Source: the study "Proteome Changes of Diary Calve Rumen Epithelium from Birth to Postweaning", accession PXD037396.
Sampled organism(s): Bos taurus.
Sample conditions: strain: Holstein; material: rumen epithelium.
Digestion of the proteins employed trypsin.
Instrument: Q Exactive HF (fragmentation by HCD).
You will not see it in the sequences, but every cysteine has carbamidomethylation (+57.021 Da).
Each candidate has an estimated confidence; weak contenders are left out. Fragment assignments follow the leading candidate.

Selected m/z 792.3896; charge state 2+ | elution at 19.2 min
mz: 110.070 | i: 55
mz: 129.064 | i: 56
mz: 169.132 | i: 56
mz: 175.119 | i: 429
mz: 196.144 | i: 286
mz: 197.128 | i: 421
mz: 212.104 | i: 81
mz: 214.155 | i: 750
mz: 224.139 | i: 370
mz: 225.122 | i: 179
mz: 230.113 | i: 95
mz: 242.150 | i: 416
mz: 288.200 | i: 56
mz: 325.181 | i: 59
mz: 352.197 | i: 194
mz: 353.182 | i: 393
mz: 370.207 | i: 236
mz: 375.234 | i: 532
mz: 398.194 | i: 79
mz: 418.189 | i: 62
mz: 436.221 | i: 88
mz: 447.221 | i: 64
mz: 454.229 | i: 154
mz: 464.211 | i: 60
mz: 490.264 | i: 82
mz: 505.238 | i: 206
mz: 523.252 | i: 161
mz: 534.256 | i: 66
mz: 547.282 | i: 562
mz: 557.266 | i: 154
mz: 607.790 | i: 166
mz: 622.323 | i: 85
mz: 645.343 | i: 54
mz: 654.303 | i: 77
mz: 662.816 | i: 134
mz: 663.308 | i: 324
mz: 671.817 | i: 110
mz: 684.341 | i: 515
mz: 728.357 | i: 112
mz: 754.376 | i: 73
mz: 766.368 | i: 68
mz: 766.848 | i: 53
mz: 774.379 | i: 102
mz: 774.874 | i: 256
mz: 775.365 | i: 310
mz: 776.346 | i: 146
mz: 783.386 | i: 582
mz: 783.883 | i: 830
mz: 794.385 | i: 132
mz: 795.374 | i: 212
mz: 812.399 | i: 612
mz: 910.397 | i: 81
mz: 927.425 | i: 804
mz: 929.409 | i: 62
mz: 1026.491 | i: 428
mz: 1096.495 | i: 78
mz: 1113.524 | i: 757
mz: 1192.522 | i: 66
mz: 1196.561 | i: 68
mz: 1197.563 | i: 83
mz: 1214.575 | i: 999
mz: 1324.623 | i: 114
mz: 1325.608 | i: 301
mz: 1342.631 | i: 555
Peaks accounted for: y1 +R at 175.119; y2 +L at 288.200; y3 +S at 375.234; y4 +D at 490.264; y5 +G at 547.282; y6 +H at 684.341; y7 +Q at 812.399; y8 +D at 927.425; y9 +V at 1026.491; y10 +S at 1113.524; y10 2+ at 557.266; y11 +T at 1214.575; y11 2+ at 607.790; y12 +Q at 1342.631; y12 2+ at 671.817; y13 2+ +L at 728.357; b2 +QL at 242.150; b3 +Q at 370.207; y7-H2O at 794.385; y7-NH3 at 795.374; y7-NH3 2+ at 398.194; y8-NH3 at 910.397; y9-NH3 2+ at 505.238; y10-NH3 at 1096.495; y11-H2O at 1196.561; y12-H2O at 1324.623; y12-NH3 at 1325.608; y12-H2O 2+ at 662.816; y12-NH3 2+ at 663.308; b2-H2O at 224.139; b2-NH3 at 225.122; b3-H2O at 352.197; b3-NH3 at 353.182; b4-NH3 at 454.229; b7-H2O at 754.376; b11-NH3 at 1192.522; a2 at 214.155; prec-H2O 2+ at 783.386; prec-NH3 2+ at 783.883; internal QT-H2O at 212.104; internal QT at 230.113; Imm-H at 110.070; y11-H2O iso1 at 1197.563
Peptide candidates:
* QLQTSVDQHGDSLR (99%)
Mods: none | Molecular formula: C64H106N22O25 | Calculated mass: 1582.7699 Da | Backbone bonds with an ion: 13 of 13 | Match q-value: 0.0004 | Source protein: KRT4 protein (KRT4, A4IFP2) | Organism: Bos taurus | Stretches of unproven order: none